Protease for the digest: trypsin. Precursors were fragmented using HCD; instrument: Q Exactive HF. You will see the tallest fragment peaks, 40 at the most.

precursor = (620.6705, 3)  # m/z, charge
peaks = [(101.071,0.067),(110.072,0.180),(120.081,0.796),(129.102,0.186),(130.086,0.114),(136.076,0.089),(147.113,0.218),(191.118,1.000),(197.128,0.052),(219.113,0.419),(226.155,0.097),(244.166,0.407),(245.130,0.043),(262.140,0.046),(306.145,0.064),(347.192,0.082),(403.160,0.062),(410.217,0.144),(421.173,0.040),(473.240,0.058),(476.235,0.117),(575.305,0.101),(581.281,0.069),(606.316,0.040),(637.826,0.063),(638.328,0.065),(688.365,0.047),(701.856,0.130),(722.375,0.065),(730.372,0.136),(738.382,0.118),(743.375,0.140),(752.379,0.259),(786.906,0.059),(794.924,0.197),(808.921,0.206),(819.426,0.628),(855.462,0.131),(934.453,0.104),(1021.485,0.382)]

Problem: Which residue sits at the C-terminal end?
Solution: Lysine, i.e. K.

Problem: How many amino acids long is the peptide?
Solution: Residue count: 15.

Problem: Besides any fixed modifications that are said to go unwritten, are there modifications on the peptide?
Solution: No.

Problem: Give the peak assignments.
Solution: y1 +K (147.113) | y2 +P (244.166) | b9^2 (581.281) | b10^2 +L (637.826) | b11^2 +Q (701.856) | b12^2 +T (752.379) | b13^2 +L (808.921) | y1-H2O (129.102) | y1-NH3 (130.086) | y2-H2O (226.155) | b12-H2O^2 (743.375) | imm. Q (101.071) | imm. F (120.081) | b10^2 13C (638.328)

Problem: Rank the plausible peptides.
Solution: DRRNMVQFNLQTLPK
Reliability: firm
Likely also present: AFSDPFVEAEK (2+, m/z 620.30): b2 (219.113) | b3 (306.145) | y3 (347.192) | b4 (421.173) | y4 (476.235) | y5 (575.305) | y6 (722.375) | y7 (819.426) | y8 (934.453) | y9 (1021.485)